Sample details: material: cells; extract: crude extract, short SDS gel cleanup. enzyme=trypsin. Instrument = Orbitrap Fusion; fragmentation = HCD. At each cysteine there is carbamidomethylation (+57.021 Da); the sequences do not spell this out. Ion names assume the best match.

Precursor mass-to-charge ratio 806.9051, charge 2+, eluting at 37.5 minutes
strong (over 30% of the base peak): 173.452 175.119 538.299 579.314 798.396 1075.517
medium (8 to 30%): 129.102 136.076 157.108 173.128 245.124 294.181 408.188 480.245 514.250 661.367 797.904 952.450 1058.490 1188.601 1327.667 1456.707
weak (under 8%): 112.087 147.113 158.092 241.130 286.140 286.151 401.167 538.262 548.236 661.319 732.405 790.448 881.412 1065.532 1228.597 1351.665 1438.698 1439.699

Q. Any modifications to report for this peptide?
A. No, none.

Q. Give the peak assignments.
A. 175.119 y(1) +R | 538.299 y(4) +LYS | 881.412 y(7) +NND | 952.450 y(8) +A | 1065.532 y(9) +L | 1228.597 y(10) +Y | 1327.667 y(11) +V | 1456.707 y(12) +E | 286.151 b(2) +RE | 661.367 b(5) +VYL | 732.405 b(6) +A | 1075.517 b(9) +NND | 538.262 b(9)(2+) | 1188.601 b(10) +L | 1351.665 b(11) +Y | 1438.698 b(12) +S | 157.108 y(1)-H2O | 158.092 y(1)-NH3 | 245.124 y(2)-NH3 | 408.188 y(3)-NH3 | 1058.490 b(9)-NH3 | 797.904 parent-H2O(2+) | 798.396 parent-NH3(2+) | 112.087 imm R-NH3 | 136.076 imm Y | 1439.699 b(12) M+1

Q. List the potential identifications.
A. REVYLANNDLYSR
Match confidence: confident, 99%

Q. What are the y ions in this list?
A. y1, y4, y7, y8, y9, y10, y11 and y12.

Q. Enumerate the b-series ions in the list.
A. b2, b5, b6, b9, b10, b11 and b12.